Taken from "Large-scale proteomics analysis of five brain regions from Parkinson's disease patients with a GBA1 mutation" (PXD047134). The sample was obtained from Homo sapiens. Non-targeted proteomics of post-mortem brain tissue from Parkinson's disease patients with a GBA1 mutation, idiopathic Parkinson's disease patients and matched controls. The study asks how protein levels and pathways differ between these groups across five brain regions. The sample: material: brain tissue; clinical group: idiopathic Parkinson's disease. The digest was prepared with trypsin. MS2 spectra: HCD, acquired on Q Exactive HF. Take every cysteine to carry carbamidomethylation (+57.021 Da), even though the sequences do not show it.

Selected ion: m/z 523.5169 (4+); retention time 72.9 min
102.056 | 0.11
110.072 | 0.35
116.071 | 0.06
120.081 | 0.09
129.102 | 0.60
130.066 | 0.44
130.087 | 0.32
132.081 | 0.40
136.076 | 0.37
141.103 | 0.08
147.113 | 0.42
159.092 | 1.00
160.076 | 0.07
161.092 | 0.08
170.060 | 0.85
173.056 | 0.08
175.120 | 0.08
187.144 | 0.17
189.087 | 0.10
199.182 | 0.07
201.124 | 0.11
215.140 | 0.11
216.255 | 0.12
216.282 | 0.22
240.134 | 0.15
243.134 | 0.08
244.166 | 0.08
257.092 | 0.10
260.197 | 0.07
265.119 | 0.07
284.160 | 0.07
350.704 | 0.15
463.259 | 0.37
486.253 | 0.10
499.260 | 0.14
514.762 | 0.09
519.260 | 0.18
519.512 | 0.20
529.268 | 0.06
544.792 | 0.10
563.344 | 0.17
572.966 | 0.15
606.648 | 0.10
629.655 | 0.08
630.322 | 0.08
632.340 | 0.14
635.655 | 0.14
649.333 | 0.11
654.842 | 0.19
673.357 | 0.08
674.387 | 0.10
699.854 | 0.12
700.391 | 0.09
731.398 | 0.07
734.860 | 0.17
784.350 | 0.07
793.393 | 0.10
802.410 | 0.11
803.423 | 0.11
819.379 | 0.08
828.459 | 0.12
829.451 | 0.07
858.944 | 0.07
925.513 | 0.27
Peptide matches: {"WSTLEEKEYPGAHTTTIK": "99%"}
Precursor error: +3.1 ppm; Bonds covered: 12 of 17; From protein: Glutamate receptor 2 (GRIA2, P42262); Residues: 277-294; Observed mass: 2090.038 Da; Residues the ladder does not order: K7-E8, G11-A12
Annotation: 102.056 is imm(E); 110.072 is imm(H); 129.102 is y1-18; 130.087 is y1-17; 136.076 is imm(Y); 147.113 is y1; 159.092 is imm(W); 161.092 is ST-28 internal; 187.144 is TL-28 internal; 189.087 is ST internal; 215.140 is TL internal; 243.134 is LE internal; 260.197 is y2; 350.704 is y6^2; 463.259 is y9^2; 519.260 is precursor-17^4; 519.512 is precursor-17^4+i; 544.792 is y10^2; 563.344 is y5; 572.966 is y15^3; 606.648 is y16^3; 635.655 is y17^3; 673.357 is y12^2; 700.391 is y6; 793.393 is y14-18^2; 802.410 is y14^2; 828.459 is y8; 858.944 is y15^2; 925.513 is y9